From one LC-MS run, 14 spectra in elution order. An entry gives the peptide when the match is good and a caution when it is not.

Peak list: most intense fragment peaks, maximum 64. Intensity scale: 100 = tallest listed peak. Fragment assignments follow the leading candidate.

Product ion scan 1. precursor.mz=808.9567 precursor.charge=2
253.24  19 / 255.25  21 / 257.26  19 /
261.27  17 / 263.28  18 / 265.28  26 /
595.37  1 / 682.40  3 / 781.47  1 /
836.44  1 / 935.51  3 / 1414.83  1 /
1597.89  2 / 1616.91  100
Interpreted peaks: [(595.37, "y3"), (682.40, "y4"), (781.47, "y5"), (836.44, "b6"), (935.51, "b7"), (1616.91, "precursor")]
Peptide call: [TMTpro]-SSGTQAVSGSK[TMTpro] - probable

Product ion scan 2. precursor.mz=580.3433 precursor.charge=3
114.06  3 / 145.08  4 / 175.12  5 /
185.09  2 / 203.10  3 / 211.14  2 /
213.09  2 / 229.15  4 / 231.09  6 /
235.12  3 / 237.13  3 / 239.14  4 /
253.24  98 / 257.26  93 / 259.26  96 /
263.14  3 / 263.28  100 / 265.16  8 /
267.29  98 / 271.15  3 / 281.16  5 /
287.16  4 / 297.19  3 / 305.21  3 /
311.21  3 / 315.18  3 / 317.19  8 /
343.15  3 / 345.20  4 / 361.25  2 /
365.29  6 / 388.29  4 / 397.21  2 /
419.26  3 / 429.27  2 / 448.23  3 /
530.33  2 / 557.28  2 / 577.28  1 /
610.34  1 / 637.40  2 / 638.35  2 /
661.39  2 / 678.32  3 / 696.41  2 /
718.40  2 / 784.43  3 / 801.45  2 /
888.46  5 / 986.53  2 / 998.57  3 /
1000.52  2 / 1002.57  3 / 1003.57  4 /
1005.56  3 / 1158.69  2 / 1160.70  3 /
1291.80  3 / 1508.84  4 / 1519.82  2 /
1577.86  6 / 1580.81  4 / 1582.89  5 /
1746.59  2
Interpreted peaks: [(448.23, "y3"), (577.28, "y4"), (678.32, "y5"), (888.46, "y7"), (419.26, "b1"), (1291.80, "b6"), (637.40, "b6-H2O²⁺"), (305.21, "whole tag")]
Peptide call: [TMTpro]-NK[TMTpro]PLTEC[Carbamidomethyl]IR - favoured

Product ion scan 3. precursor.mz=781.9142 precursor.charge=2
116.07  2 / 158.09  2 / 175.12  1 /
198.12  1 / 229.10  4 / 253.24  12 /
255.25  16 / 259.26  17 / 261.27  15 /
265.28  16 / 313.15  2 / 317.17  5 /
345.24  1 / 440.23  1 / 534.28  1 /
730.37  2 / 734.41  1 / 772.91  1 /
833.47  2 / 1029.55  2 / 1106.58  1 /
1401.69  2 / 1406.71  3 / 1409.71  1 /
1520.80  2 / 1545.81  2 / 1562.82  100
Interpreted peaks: [(175.12, "y1"), (730.37, "y6"), (1029.55, "y9"), (534.28, "b2"), (734.41, "b4"), (833.47, "b5"), (1106.58, "b7"), (158.09, "y1-NH3"), (440.23, "y4-NH3"), (772.91, "precursor-H2O²⁺"), (1562.82, "precursor")]
Peptide call: [TMTpro]-NDVTVWSPQGR - probable

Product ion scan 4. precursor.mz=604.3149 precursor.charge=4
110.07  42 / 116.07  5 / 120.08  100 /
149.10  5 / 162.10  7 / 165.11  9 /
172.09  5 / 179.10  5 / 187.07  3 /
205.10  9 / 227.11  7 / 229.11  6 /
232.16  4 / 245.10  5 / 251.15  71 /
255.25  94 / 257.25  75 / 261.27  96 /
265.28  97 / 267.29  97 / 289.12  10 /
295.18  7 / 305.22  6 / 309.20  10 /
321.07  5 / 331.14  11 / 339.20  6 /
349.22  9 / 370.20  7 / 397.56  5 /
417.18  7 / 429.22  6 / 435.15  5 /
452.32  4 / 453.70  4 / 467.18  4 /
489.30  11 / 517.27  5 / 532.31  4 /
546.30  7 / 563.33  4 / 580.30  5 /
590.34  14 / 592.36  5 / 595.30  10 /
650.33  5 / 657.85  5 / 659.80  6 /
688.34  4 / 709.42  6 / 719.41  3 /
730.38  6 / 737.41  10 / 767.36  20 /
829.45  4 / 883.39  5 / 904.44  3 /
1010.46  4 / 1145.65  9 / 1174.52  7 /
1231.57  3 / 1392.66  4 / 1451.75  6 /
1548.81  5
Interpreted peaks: [(595.30, "y4"), (767.36, "y6"), (657.85, "y8²⁺"), (1451.75, "y9"), (1548.81, "y10"), (489.30, "b2"), (590.34, "b3"), (737.41, "b4"), (904.44, "y12-NH3²⁺"), (719.41, "b4-H2O"), (435.15, "int. DGDF"), (110.07, "Imm-H"), (120.08, "Imm-F"), (305.22, "whole tag")]
Peptide call: [TMTpro]-PSTFEPHK[TMTpro]DGDFC[Carbamidomethyl]IR - probable

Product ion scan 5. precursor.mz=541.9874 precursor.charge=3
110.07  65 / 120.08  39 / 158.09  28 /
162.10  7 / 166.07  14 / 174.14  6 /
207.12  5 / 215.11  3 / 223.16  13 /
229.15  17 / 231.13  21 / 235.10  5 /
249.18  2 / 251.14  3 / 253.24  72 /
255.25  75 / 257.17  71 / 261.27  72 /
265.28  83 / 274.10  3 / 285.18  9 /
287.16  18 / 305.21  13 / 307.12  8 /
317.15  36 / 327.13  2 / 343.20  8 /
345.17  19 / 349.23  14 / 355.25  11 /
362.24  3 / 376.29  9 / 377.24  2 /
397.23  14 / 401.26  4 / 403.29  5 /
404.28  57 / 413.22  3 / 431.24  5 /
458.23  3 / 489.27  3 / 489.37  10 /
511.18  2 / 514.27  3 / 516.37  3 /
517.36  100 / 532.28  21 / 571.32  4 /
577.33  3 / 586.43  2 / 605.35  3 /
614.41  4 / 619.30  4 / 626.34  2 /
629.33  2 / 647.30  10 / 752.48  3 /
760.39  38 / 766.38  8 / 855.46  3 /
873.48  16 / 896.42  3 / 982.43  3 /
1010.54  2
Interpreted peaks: [(431.24, "y5"), (532.28, "y6"), (647.30, "y7"), (760.39, "y8"), (873.48, "y9"), (1010.54, "y10"), (404.28, "b1"), (517.36, "b2"), (614.41, "b3"), (158.09, "y1-NH3"), (215.11, "y2-NH3"), (514.27, "y6-H2O"), (855.46, "y9-H2O"), (376.29, "a1"), (489.37, "a2"), (586.43, "a3"), (274.10, "int. DTG"), (110.07, "Imm-H"), (305.21, "whole tag")]
Peptide call: [TMTpro]-VLPHILDTGAAGR - secure

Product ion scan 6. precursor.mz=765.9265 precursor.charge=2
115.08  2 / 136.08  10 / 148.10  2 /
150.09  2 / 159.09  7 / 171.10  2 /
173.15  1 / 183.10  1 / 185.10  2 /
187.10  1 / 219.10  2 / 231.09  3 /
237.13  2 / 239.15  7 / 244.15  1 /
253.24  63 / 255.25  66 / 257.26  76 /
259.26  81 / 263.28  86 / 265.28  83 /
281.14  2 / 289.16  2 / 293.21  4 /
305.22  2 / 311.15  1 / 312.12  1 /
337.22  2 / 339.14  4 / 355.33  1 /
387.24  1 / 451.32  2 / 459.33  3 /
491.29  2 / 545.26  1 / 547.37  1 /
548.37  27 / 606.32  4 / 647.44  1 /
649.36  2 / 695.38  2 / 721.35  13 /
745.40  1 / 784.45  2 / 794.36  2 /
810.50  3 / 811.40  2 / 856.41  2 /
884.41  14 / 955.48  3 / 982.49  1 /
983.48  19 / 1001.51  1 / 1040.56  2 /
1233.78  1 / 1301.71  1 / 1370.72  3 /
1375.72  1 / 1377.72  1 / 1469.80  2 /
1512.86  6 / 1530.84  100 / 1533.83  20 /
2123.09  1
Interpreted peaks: [(451.32, "y1"), (548.37, "y2"), (647.44, "y3"), (810.50, "y4"), (1040.56, "y6"), (491.29, "b1"), (606.32, "b2"), (721.35, "b3"), (884.41, "b4"), (983.48, "b5"), (856.41, "a4"), (955.48, "a5"), (1530.84, "precursor"), (136.08, "Imm-Y"), (159.09, "Imm-W")]
Peptide call: [TMTpro]-WDDYVPK[TMTpro] - favoured

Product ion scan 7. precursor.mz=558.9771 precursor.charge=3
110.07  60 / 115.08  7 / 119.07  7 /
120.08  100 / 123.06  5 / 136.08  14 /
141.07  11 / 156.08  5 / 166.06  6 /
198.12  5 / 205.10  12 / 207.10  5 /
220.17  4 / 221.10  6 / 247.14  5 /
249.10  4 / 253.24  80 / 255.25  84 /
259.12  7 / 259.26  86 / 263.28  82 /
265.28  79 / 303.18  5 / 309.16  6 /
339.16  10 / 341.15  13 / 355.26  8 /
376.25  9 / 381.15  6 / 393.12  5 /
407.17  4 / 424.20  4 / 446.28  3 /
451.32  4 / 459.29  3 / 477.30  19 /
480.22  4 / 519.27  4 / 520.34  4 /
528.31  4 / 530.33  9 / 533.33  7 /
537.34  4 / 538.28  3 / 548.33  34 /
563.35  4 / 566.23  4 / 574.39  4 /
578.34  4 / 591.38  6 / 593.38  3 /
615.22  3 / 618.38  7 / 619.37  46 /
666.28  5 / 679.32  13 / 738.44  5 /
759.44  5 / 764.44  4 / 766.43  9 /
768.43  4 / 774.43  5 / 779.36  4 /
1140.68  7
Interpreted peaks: none
Peptide call: no peptide assigned

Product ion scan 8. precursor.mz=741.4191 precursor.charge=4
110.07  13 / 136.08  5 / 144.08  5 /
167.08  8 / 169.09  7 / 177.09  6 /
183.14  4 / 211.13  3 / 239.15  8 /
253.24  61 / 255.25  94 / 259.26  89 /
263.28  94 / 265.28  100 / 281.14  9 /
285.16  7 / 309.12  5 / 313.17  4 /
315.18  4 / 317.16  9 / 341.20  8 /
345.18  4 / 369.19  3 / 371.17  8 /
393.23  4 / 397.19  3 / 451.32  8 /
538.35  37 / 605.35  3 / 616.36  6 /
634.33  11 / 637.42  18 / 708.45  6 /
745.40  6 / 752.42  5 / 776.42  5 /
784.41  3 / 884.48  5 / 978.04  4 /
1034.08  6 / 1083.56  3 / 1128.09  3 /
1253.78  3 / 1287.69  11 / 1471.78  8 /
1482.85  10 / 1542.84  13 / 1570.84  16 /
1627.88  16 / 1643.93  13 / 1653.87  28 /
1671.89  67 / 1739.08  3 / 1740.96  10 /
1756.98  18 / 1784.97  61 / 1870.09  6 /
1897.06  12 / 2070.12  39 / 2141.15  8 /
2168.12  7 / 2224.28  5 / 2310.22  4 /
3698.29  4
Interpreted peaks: [(451.32, "y1"), (538.35, "y2"), (637.42, "y3"), (708.45, "y4"), (634.33, "b3"), (1287.69, "b9"), (1471.78, "b11"), (1570.84, "b12"), (1671.89, "b13"), (1784.97, "b14"), (978.04, "b16²⁺"), (2070.12, "b17"), (2141.15, "b18"), (1128.09, "b19²⁺"), (1653.87, "b13-H2O"), (884.48, "b14-NH3²⁺"), (1542.84, "a12"), (1756.98, "a14")]
Peptide call: [TMTpro]-AEELGNNVRPSVTLLGDANAVSK[TMTpro] - secure

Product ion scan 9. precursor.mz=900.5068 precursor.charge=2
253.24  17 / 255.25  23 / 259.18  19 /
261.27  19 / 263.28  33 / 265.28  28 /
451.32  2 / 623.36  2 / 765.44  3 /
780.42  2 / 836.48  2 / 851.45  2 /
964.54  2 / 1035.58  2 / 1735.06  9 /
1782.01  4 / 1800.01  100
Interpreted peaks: [(451.32, "y1"), (623.36, "y3"), (765.44, "y5"), (836.48, "y6"), (780.42, "b4"), (851.45, "b5"), (964.54, "b6"), (1035.58, "b7"), (1800.01, "precursor")]
Peptide call: [TMTpro]-AFQEALAAAGDK[TMTpro] - probable

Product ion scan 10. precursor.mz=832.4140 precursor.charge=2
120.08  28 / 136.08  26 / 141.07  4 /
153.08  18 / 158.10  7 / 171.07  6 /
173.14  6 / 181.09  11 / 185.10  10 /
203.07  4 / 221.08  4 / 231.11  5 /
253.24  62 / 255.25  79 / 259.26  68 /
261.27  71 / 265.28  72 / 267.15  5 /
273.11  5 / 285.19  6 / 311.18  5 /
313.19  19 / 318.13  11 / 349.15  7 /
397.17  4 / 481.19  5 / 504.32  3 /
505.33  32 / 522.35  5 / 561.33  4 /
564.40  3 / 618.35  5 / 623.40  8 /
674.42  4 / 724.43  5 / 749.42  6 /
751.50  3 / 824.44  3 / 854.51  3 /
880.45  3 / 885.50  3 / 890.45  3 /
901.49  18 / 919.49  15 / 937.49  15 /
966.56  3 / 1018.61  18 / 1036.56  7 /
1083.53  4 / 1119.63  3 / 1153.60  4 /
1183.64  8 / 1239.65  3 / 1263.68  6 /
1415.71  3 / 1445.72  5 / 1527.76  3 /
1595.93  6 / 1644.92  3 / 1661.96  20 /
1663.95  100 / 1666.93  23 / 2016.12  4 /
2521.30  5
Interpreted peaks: [(221.08, "y2"), (318.13, "y3"), (481.19, "y4"), (505.33, "b2"), (749.42, "b4"), (937.49, "b6"), (1036.56, "b7"), (1183.64, "b8"), (919.49, "b6-H2O"), (1119.63, "b8-CH4SO"), (120.08, "Imm-F"), (136.08, "Imm-Y")]
Peptide call: [TMTpro]-SIPM[Oxidation]STVFYPSD - favoured

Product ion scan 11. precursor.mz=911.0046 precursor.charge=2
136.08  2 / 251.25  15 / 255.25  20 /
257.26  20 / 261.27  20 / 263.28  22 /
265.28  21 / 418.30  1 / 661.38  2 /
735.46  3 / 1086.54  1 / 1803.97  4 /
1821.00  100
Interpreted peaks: [(735.46, "y4"), (418.30, "b1"), (661.38, "b3"), (1086.54, "b6"), (1821.00, "precursor"), (136.08, "Imm-Y")]
Peptide call: [TMTpro]-LQDYFDGNLK[TMTpro] - probable

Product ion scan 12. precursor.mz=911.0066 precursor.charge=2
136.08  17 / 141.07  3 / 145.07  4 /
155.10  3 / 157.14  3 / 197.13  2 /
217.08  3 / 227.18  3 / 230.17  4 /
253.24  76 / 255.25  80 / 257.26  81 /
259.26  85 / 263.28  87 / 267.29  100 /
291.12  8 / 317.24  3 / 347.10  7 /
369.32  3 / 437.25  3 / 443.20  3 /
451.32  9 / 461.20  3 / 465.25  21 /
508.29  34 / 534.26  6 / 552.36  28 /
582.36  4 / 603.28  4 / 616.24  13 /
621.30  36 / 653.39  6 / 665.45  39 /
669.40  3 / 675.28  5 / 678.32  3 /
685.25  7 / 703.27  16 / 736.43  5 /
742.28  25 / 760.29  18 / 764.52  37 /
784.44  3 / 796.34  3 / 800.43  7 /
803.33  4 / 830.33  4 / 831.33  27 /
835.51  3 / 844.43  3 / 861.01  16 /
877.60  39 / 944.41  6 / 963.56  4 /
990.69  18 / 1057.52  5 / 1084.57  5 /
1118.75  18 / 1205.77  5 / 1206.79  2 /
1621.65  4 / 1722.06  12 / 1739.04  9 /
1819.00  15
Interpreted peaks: [(451.32, "y1"), (552.36, "y2"), (665.45, "y3"), (764.52, "y4"), (877.60, "y5"), (990.69, "y6"), (1118.75, "y8"), (1205.77, "y9"), (465.25, "b1"), (616.24, "b2"), (703.27, "b3"), (760.29, "b4"), (831.33, "b5"), (944.41, "b6"), (685.25, "b3-H2O"), (742.28, "b4-H2O"), (437.25, "a1"), (675.28, "a3"), (803.33, "a5")]
Peptide call: [TMTpro]-C[Carbamidomethyl]C[Trioxidation]SGAIIVLTK[TMTpro] - probable

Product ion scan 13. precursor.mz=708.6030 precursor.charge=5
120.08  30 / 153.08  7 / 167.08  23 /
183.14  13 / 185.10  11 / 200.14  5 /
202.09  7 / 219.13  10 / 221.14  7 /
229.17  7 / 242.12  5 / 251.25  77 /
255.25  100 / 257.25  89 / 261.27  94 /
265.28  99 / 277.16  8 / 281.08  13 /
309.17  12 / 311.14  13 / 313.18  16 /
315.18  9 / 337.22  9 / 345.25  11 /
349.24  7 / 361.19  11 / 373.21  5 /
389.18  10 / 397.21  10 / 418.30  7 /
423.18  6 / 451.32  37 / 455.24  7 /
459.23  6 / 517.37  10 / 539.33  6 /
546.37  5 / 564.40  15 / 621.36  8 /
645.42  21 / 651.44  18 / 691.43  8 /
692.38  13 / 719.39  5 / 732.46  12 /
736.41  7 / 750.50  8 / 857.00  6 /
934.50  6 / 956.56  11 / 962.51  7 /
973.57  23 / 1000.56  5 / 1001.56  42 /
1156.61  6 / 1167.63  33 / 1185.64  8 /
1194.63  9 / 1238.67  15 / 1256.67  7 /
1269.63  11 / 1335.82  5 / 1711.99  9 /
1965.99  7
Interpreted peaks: [(451.32, "y1"), (564.40, "y2"), (651.44, "y3"), (750.50, "y4"), (1711.99, "y13"), (418.30, "b1"), (517.37, "b2"), (645.42, "b3"), (732.46, "b4"), (1001.56, "b7"), (1185.64, "b9"), (1256.67, "b10"), (1167.63, "b9-H2O"), (1238.67, "b10-H2O"), (455.24, "int. PNSR"), (120.08, "Imm-F")]
Peptide call: [TMTpro]-LVQSGT[Dehydrated]EPSALPFVDPNSRPLAPEVSIK[TMTpro] - outside chance / [TMTpro]-LVQSGTE[Dehydrated]PSALPFVDPNSRPLAPEVSIK[TMTpro] - outside chance

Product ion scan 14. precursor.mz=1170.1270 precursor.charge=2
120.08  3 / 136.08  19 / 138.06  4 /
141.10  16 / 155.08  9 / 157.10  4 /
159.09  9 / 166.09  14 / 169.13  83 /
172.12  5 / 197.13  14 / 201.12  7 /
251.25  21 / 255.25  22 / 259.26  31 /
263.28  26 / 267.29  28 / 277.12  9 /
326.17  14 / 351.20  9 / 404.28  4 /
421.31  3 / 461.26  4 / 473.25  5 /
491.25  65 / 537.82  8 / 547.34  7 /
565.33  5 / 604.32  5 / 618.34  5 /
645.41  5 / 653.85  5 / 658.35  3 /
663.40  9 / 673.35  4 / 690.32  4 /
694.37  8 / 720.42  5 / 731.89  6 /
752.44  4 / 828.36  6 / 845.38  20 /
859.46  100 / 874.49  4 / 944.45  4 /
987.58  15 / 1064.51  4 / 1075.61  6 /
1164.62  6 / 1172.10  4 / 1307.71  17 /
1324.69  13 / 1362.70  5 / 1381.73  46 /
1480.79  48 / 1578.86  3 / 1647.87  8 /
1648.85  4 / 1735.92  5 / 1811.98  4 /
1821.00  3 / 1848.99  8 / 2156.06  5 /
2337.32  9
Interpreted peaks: [(166.09, "y1"), (491.25, "y4"), (859.46, "y8"), (404.28, "b1"), (663.40, "b4"), (720.42, "b5"), (874.49, "b7"), (987.58, "b8"), (1324.69, "b11"), (1381.73, "b12"), (1480.79, "b13"), (1735.92, "b16"), (1848.99, "b17"), (277.12, "y2-H2O"), (473.25, "y4-H2O"), (673.35, "y6-H2O"), (1821.00, "a17"), (155.08, "int. GP"), (197.13, "int. VP"), (201.12, "int. LS"), (326.17, "int. PVE"), (565.33, "int. PASLPV"), (120.08, "Imm-F"), (136.08, "Imm-Y")]
Peptide call: [TMTpro]-VTASGPGLSSYGVPASLPVEF - secure

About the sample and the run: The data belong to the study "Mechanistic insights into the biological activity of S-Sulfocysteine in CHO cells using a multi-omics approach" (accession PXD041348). Sample from Cricetulus griseus. Recorded for this sample: run type: fraction series; strain: CHO-K1 GS; material: cells; extract: tryptic peptides, high pH reversed-phase fraction; fraction: fraction 3. Protein cleavage by trypsin. Measurements were performed with timsTOF Pro as the instrument.